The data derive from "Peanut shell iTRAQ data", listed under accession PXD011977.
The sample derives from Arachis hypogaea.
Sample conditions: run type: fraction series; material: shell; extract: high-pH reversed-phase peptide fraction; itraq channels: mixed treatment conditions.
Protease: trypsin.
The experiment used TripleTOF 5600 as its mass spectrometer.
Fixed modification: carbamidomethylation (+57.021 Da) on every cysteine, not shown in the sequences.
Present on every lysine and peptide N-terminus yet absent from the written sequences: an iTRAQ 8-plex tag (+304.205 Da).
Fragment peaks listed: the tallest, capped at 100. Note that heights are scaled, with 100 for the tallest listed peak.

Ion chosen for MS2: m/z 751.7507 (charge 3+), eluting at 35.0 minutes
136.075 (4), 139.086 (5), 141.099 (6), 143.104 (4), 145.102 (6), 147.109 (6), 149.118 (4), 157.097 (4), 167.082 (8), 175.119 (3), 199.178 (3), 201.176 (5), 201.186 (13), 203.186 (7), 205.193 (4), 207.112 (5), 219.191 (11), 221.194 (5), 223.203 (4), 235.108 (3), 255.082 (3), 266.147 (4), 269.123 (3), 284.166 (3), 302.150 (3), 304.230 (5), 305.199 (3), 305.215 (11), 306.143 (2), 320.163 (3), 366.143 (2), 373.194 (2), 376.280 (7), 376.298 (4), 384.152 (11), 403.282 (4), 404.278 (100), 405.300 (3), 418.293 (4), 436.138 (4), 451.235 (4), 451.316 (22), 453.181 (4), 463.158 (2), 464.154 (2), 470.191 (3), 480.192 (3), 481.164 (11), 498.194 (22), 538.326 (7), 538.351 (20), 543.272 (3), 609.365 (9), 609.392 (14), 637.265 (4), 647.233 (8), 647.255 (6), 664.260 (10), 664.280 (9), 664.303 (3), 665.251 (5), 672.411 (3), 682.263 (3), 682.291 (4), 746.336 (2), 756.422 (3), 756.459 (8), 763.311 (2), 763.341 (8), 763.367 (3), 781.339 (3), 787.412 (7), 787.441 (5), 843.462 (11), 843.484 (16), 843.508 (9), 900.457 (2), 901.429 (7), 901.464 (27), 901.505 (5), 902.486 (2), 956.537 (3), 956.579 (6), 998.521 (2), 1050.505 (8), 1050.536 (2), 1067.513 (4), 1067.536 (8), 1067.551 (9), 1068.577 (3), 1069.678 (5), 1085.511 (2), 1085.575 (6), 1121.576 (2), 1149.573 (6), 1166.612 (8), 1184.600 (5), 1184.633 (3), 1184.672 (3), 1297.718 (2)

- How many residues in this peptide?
  Its length is 16 residues.

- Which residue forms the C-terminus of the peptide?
  That is lysine (K).

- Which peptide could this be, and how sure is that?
  VPGNDNPSVLISFASK
Reliability: 99%
Alternatives: none in contention

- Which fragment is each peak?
  451.316 y1 +K, 538.351 y2 +S, 609.392 y3 +A, 305.199 y3++, 756.459 y4 +F, 843.484 y5 +S, 956.579 y6 +I, 404.278 b1 +V, 672.411 b4 +PGN, 787.412 b5 +D, 901.464 b6 +N, 998.521 b7 +P, 1184.633 b9 +SV, 1297.718 b10 +L, 1067.536 b8-H2O, 1166.612 b9-H2O, 376.280 a1, 269.123 int PGN, 306.143 int SFA, 384.152 int PGND, 498.194 int PGNDN, 305.215 whole tag

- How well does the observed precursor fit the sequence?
  Computed m/z 751.7615, giving -14.3 ppm error.

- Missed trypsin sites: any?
  None present.

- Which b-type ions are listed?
  b1, b4, b5, b6, b7, b9 and b10.